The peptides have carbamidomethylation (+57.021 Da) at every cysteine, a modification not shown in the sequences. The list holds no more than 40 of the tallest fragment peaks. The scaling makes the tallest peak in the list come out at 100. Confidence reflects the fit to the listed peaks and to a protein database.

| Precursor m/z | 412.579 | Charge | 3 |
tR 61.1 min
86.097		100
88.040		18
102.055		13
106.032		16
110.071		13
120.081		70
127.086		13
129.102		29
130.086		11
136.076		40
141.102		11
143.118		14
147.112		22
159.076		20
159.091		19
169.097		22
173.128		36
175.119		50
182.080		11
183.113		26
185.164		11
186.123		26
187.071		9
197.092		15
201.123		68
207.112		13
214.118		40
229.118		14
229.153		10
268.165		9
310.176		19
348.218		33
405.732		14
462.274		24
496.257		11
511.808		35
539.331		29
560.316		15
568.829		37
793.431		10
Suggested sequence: VNVLDRPGPIR
Estimated probability: 99%
Modified residues: none | Theoretical neutral mass: 1234.7146 Da | Explained intensity: 54% | Cleavages seen: 7 of 10 | From protein: Titin isoform X1 (ttn.1, A0AC58GHJ4) | Protein positions: 12571-12581 | Organism: Danio rerio | Precursor neutral mass: 1234.715 Da
Fragment ions:
175.12	y1
539.33	y5
348.22	y6 2+
405.73	y7 2+
462.27	y8 2+
511.81	y9 2+
568.83	y10 2+
214.12	b2
793.43	y7-NH3
560.32	y10-NH3 2+
197.09	b2-NH3
186.12	a2
201.12	int(LD-CO)
229.12	int(LD)
268.17	int(GPI)
86.10	immonium L/I
88.04	immonium D

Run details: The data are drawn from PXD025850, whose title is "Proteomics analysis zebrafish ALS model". Biological source: Danio rerio. Conditions of this sample: material: whole larvae; time: 6 days post fertilization. Proteolysis was carried out with trypsin. What were the spectra measured on? Q Exactive.